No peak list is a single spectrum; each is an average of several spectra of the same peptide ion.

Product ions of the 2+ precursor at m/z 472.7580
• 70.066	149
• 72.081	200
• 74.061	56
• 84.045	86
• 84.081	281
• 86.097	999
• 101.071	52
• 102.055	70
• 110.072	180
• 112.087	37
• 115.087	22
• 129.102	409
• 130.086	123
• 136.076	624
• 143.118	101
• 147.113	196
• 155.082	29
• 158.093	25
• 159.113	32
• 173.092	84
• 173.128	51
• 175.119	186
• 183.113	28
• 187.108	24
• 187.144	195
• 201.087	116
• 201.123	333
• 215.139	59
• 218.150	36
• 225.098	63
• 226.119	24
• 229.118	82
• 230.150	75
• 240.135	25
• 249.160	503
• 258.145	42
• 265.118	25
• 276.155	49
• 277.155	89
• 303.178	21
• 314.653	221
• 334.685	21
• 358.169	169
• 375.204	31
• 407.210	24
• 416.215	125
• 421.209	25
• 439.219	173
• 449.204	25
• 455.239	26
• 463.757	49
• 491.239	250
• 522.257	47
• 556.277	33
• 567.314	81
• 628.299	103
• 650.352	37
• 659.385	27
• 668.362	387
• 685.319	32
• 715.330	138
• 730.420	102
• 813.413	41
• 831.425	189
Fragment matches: 147.11 y(1), 276.16 y(2), 439.22 y(3), 567.31 y(4), 668.36 y(5), 334.69 y(5)++, 831.43 y(6), 416.22 y(6)++, 277.16 b(2), 129.10 y(1)-H2O, 130.09 y(1)-NH3, 258.15 y(2)-H2O, 421.21 y(3)-H2O, 650.35 y(5)-H2O, 813.41 y(6)-H2O, 407.21 y(6)-H2O++, 249.16 a(2), 463.76 precursor-H2O++, 230.15 internal TK, 265.12 internal YT, 522.26 internal TKYE, 556.28 internal YTKY, 74.06 immonium T, 84.05 immonium E-H2O, 84.08 immonium K-NH3, 86.10 immonium L/I, 102.06 immonium E, 136.08 immonium Y
Matches:
* LYTKYEK | 99%
Formula: C45H69N9O13 | Share of listed intensity explained: 60% | Cleavages seen: 6 of 6 | Source protein: Ribonucleoside-diphosphate reductase 1 subunit alpha (nrdA, P00452)

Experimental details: The sample was prepared from Escherichia coli. Tandem mass spectra were obtained by HCD.